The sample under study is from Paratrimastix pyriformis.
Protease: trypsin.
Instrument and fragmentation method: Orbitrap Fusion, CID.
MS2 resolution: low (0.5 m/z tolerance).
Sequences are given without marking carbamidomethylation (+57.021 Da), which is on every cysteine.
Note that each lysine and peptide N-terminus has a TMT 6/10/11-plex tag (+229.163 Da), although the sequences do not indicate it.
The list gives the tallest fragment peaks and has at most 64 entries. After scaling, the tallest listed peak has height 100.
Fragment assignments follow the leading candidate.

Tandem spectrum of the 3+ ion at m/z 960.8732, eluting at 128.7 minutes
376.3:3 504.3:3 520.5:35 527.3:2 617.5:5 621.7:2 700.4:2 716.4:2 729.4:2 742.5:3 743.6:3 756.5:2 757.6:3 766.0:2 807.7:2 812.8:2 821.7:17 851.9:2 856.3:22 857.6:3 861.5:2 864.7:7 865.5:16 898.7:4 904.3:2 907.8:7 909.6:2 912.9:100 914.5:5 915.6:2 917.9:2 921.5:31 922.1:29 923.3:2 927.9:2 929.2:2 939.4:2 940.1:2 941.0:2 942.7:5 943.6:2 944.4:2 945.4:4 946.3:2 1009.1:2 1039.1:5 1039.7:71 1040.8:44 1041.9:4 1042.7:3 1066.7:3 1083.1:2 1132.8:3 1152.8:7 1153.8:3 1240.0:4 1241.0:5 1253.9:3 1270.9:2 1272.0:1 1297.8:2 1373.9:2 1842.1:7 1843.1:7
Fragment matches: 912.9 (b15-H2O++ or b15-NH3++); 1039.7 (y7+); 1040.8 (y7+ 13C); 520.5 (y7++); 921.5 (b15++); 856.3 (b14-H2O++); 821.7 (b13++); 1152.8 (y8+); 1843.1 (b15+ 13C); 1842.1 (b15+); 942.7 (y6+); 617.5 (y3+); 504.3 (y2+); 1066.7 (b7+); 757.6 (b12++); 742.5 (b4+); 376.3 (y1+); 1132.8 (b19++); 1153.8 (y8+ 13C); 1083.1 (b18++); 700.4 (b10++); 1270.9 (b9+); 943.6 (y6+ 13C); 1272.0 (b9+ 13C)
Proposed sequence: HLYVNPLGFEGGQSLPPEVLQK
Assignment confidence: secure, 99%
Theoretical neutral mass: 2879.5951 Da | Precursor mass error: +0.9 ppm | Bonds covered: 13 of 21 | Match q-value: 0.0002 | Species: Paratrimastix pyriformis | Measured neutral mass: 2879.598 Da